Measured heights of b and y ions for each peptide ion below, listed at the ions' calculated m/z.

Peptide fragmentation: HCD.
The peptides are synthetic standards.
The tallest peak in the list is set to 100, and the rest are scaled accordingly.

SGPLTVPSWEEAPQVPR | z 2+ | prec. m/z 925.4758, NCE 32
145.061 1 b_2
175.119 1 y_1
242.114 13 b_3
272.172 8 y_2
355.198 6 b_4
371.240 2 y_3
456.245 7 b_5
463.241 1 y_8++
499.299 1 y_4
555.314 4 b_6
596.352 11 y_5
648.323 3 y_11++
652.366 1 b_7
667.389 10 y_6
697.857 1 y_12++
796.431 5 y_7
853.449 1 y_15++
925.474 5 y_8
925.478 5 b_9
1111.553 2 y_9
1198.585 4 y_10
1254.600 1 b_12
1295.638 100 y_11
1394.706 9 y_12
1495.754 5 y_13
1608.838 1 y_14

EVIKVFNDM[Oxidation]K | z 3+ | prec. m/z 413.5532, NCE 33
147.113 29 y_1
205.091 1 y_3++
229.118 5 b_2
294.148 100 y_2
335.647 3 y_5++
409.175 33 y_3
449.229 46 y_7++
505.771 9 y_8++
523.218 52 y_4
670.286 54 y_5
769.355 47 y_6
897.450 7 y_7

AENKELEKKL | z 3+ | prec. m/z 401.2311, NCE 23
132.102 3 y_1
201.087 20 b_2
260.197 8 y_2
286.637 4 b_5++
315.713 11 y_5++
388.292 9 y_3
444.282 5 y_7++
501.303 100 y_8++
517.334 10 y_4
535.796 12 b_9++
565.824 52 y_9++
572.267 10 b_5
630.419 6 y_5
685.352 2 b_6
759.461 5 y_6

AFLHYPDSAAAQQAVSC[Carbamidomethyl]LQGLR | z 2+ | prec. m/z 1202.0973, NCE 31
175.119 9 y_1
219.113 10 b_2
288.203 1 y_2
332.197 5 b_3
345.224 7 y_3
469.256 96 b_4
473.283 4 y_4
586.367 2 y_5
632.319 81 b_5
729.372 2 b_6
746.398 5 y_6
833.430 19 y_7
844.399 5 b_7
886.441 4 y_17++
931.431 3 b_8
932.498 7 y_8
967.973 7 y_18++
1002.468 3 b_9
1003.535 11 y_9
1036.503 16 y_19++
1073.505 3 b_10
1093.045 3 y_20++
1131.594 10 y_10
1144.542 4 b_11
1259.652 10 y_11
1272.601 3 b_12
1330.690 12 y_12
1400.659 2 b_13
1401.727 13 y_13
1471.696 2 b_14
1472.764 7 y_14
1559.796 21 y_15
1570.765 4 b_15
1674.823 4 y_16
1771.876 100 y_17
1934.939 16 y_18